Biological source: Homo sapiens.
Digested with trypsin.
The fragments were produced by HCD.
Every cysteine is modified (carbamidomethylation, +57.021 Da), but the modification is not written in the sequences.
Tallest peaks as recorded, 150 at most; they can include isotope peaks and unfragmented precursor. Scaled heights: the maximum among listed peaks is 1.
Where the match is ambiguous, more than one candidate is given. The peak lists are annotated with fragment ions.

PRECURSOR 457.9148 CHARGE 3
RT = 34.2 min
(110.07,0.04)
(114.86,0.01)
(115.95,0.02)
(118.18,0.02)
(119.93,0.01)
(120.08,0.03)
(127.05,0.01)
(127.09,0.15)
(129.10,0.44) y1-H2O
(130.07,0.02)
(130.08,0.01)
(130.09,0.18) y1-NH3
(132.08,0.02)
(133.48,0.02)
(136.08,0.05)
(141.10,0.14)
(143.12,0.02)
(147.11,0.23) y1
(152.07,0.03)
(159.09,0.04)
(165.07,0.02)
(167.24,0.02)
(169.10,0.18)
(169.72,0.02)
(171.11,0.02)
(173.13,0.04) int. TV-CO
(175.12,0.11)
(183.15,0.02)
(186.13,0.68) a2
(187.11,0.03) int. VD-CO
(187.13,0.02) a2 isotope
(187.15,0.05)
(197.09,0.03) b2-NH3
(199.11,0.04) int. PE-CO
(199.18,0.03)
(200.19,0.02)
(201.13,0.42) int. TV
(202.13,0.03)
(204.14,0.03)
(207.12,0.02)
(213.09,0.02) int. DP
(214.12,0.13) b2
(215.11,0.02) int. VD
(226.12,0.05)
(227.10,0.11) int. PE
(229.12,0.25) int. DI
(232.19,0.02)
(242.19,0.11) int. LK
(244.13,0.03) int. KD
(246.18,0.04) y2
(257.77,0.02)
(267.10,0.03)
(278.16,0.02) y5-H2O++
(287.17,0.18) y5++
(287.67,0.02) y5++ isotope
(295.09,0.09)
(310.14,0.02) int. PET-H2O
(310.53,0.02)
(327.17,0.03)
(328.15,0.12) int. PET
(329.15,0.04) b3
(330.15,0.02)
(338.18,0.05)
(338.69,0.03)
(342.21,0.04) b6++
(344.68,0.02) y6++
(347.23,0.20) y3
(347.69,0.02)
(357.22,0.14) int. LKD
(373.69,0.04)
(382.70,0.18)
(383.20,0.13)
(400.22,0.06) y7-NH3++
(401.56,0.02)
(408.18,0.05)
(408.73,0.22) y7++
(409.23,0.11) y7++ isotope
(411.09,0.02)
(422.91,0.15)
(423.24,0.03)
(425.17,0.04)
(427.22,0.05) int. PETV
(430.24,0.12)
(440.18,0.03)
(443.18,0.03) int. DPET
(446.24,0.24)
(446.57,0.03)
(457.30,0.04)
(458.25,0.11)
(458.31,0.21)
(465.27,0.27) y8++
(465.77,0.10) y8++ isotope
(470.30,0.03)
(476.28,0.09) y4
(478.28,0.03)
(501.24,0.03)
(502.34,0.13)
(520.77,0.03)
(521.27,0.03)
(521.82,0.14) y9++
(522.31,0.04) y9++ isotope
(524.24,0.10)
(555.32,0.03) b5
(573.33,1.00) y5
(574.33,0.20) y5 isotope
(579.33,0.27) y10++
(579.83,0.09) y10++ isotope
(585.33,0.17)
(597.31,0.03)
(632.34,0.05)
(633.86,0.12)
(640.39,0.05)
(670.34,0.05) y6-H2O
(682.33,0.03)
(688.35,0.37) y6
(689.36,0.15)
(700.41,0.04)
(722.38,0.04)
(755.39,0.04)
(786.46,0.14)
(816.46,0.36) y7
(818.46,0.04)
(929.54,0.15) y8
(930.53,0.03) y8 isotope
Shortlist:
* NVDILKDPETVK with an M+1 precursor, probability 0.75
* N[Deamidated]VDILKDPETVK, probability 0.15
The extra dalton could be deamidation or an isotope peak.
Protein match: Exportin-1 (XPO1, O14980); Protein's organism: Homo sapiens; Precursor neutral mass: 1370.723 Da (M+1 peak)